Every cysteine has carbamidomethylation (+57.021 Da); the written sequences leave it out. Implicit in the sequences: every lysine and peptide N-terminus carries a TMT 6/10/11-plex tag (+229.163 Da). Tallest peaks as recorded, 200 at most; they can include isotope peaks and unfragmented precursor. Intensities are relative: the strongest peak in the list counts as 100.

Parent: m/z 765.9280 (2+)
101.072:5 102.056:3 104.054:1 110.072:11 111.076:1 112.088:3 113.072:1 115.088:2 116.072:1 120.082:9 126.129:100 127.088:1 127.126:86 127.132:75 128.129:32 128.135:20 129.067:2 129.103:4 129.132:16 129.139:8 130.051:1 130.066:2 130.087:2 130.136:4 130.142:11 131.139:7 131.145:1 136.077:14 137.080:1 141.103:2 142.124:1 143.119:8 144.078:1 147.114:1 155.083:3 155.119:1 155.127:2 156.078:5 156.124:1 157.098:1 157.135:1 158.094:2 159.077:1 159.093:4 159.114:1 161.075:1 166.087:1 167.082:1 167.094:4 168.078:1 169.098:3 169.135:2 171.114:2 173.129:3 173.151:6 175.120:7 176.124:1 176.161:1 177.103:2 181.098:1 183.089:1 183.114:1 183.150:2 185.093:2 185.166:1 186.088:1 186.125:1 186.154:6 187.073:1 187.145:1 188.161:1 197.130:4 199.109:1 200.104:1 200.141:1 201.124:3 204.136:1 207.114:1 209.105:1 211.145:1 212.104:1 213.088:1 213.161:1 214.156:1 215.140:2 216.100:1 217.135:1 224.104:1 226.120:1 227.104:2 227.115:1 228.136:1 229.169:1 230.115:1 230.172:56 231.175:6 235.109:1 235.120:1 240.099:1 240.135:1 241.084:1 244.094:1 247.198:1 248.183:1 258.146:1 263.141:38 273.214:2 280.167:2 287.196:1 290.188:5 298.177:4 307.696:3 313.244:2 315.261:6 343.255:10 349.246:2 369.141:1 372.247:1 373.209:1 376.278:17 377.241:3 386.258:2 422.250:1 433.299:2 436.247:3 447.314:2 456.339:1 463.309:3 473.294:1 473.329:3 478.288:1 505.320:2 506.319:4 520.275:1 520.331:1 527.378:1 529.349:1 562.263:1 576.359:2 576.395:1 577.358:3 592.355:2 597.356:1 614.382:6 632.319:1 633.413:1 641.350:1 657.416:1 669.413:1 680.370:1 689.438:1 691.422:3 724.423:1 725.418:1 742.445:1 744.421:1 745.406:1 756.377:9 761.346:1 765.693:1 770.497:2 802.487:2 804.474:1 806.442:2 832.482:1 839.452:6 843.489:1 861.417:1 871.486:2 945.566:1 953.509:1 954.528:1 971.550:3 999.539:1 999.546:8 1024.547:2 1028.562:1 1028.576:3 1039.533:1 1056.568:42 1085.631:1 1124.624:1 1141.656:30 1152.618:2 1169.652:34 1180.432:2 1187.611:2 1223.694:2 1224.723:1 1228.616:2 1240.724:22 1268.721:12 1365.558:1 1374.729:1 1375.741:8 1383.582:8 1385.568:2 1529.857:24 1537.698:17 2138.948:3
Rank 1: RLDQEQGLVPF [fairly high]
Chemical formula: C66[13C]4H112N17[15N]O20; Matched intensity: 63%; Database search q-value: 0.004; Precursor neutral mass: 1529.841 Da; Peptide ends: one end was not made by the enzyme; Residues whose order the peaks leave open: R1-D3
Annotation:
- 101.072: imm(Q)
- 102.056: imm(E)
- 112.088: imm(R-NH3)
- 120.082: imm(F)
- 126.129: reporter ion
- 127.126: reporter ion
- 127.132: reporter ion
- 128.129: reporter ion
- 128.135: reporter ion
- 129.132: reporter ion
- 129.139: reporter ion
- 130.136: reporter ion
- 130.142: reporter ion
- 131.139: reporter ion
- 131.145: reporter ion
- 166.087: y1
- 230.172: cleaved tag
- 231.175: cleaved tag isotope
- 263.141: y2
- 436.247: b5^2+
- 520.275: b7-NH3^2+
- 597.356: b3-NH3
- 614.382: b3
- 725.418: b4-NH3
- 742.445: b4
- 843.489: a5
- 871.486: b5
- 971.550: a6
- 999.546: b6
- 1028.576: a7
- 1039.533: b7-NH3
- 1056.568: b7
- 1141.656: a8
- 1152.618: b8-NH3
- 1169.652: b8
- 1240.724: a9
- 1268.721: b9

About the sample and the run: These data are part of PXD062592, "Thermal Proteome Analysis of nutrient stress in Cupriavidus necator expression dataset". Sampled organism(s): Cupriavidus necator H16. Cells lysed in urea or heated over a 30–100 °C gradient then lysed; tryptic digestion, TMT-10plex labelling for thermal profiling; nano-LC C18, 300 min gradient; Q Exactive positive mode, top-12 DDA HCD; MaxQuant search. Sample conditions: strain: H16; material: cells. Digestion protease: trypsin. Instrument = Q Exactive. Charge deconvolution was applied to those fragments whose charge was readable.